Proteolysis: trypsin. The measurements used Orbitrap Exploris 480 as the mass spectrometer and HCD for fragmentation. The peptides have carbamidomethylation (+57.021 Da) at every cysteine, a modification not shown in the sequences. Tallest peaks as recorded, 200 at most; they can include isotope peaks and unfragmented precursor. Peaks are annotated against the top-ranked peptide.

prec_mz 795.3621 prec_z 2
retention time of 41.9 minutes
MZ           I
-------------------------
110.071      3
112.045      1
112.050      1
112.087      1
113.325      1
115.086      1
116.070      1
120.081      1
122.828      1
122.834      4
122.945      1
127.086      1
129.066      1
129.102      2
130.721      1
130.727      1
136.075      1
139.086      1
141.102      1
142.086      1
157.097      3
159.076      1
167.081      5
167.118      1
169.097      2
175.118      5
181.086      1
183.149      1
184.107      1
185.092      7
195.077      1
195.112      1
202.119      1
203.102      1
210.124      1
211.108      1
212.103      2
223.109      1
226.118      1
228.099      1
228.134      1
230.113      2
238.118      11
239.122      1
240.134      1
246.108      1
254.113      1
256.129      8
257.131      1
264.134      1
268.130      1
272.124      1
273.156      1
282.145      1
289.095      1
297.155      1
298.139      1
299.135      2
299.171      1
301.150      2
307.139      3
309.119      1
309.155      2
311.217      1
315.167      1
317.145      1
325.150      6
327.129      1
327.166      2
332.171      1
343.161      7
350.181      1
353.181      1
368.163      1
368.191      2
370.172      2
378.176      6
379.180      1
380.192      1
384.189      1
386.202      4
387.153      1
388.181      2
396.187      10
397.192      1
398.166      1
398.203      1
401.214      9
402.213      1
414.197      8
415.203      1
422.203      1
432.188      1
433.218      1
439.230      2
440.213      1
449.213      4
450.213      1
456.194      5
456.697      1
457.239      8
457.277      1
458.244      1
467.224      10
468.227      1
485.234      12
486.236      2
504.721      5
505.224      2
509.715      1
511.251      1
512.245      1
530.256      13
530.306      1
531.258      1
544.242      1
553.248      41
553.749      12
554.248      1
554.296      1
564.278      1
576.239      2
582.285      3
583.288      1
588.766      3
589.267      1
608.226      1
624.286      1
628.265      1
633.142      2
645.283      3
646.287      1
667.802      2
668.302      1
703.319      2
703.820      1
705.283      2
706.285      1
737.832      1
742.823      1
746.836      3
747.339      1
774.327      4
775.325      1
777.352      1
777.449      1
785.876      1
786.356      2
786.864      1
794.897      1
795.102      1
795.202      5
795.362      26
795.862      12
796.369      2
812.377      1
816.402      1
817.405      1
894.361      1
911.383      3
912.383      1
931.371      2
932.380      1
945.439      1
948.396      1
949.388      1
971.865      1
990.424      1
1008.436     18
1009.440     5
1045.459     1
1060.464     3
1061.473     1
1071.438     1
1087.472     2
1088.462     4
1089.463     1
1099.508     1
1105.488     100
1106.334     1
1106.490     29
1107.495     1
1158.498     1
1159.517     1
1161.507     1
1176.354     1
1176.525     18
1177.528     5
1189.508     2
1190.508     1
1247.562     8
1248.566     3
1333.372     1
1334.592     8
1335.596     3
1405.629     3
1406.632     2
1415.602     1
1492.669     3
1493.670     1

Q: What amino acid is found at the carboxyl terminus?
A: Arginine (R)

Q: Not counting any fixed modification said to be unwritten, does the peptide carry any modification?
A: No modifications to list.

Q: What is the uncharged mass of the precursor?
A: 1588.710 Da, the result of (m/z minus 1.00728) times 2.

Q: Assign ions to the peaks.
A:
* 175.118 = y1 +R
* 401.214 = y3 +PE
* 530.256 = y4 +E
* 645.283 = y5 +D
* 774.327 = y6 +E
* 911.383 = y7 +H
* 456.194 = y7 2+
* 1008.436 = y8 +P
* 504.721 = y8 2+
* 1105.488 = y9 +P
* 553.248 = y9 2+
* 1176.525 = y10 +A
* 588.766 = y10 2+
* 1247.562 = y11 +A
* 624.286 = y11 2+
* 1334.592 = y12 +S
* 667.802 = y12 2+
* 1405.629 = y13 +A
* 703.319 = y13 2+
* 1492.669 = y14 +S
* 746.836 = y14 2+
* 185.092 = b2 +PS
* 256.129 = b3 +A
* 343.161 = b4 +S
* 414.197 = b5 +A
* 485.234 = b6 +A
* 582.285 = b7 +P
* 816.402 = b9 +PH
* 945.439 = b10 +E
* 1060.464 = b11 +D
* 1189.508 = b12 +E
* 1415.602 = b14 +PE
* 384.189 = y3-NH3
* 512.245 = y4-H2O
* 894.361 = y7-NH3
* 990.424 = y8-H2O
* 1087.472 = y9-H2O
* 1088.462 = y9-NH3
* 544.242 = y9-H2O 2+
* 737.832 = y14-H2O 2+
* 167.081 = b2-H2O
* 238.118 = b3-H2O
* 325.150 = b4-H2O
* 396.187 = b5-H2O
* 467.224 = b6-H2O
* 564.278 = b7-H2O
* 157.097 = a2
* 228.134 = a3
* 315.167 = a4
* 386.202 = a5
* 457.239 = a6
* 554.296 = a7
* 1161.507 = a12
* 786.356 = p-H2O 2+
* 795.362 = p 2+
* 141.102 = int(AP-CO)
* 159.076 = int(SA)
* 167.118 = int(PP-CO)
* 169.097 = int(AP)
* 195.112 = int(PP)
* 212.103 = int(ASA-H2O)
* 228.099 = int(SAS-H2O)
* 230.113 = int(ASA)
* 240.134 = int(AAP)
* 246.108 = int(SAS)
* 301.150 = int(ASAA)
* 317.145 = int(SASA)
* 327.166 = int(SAAP)
* 332.171 = int(PPH)
* 576.239 = int(PPHED)
* 608.226 = int(PHEDE)
* 705.283 = int(PPHEDE)
* 110.071 = immonium H
* 112.087 = immonium R-NH3
* 239.122 = b3-H2O iso1
* 257.131 = b3 iso1
* 397.192 = b5-H2O iso1
* 402.213 = y3 iso1
* 415.203 = b5 iso1
* 456.697 = y7 2+ iso1
* 458.244 = a6 iso1
* 468.227 = b6-H2O iso1
* 486.236 = b6 iso1
* 505.224 = y8 2+ iso1
* 531.258 = y4 iso1
* 553.749 = y9 2+ iso1
* 554.248 = y9 2+ iso2
* 583.288 = b7 iso1
* 589.267 = y10 2+ iso1
* 646.287 = y5 iso1
* 668.302 = y12 2+ iso1
* 703.820 = y13 2+ iso1
* 706.285 = int(PPHEDE) iso1
* 747.339 = y14 2+ iso1
* 775.325 = y6 iso1
* 786.864 = p-H2O 2+ iso1
* 795.862 = p 2+ iso1
* 796.369 = p 2+ iso2
* 817.405 = b9 iso1
* 912.383 = y7 iso1
* 1009.440 = y8 iso1
* 1061.473 = b11 iso1
* 1089.463 = y9-NH3 iso1
* 1106.490 = y9 iso1
* 1107.495 = y9 iso2
* 1177.528 = y10 iso1
* 1190.508 = b12 iso1
* 1248.566 = y11 iso1
* 1335.596 = y12 iso1
* 1406.632 = y13 iso1
* 1493.670 = y14 iso1

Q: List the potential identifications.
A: PSASAAPPHEDEPER
Estimated confidence: almost certain, 99%

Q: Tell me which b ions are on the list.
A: b2, b3, b4, b5, b6, b7, b9, b10, b11, b12 and b14.

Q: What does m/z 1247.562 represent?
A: m/z 1247.562 is due to y11, that is, the last 11 residues (AAPPHEDEPER), charge 1+.

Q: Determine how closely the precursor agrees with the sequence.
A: -1.3 ppm, based on a calculated m/z of 795.3632.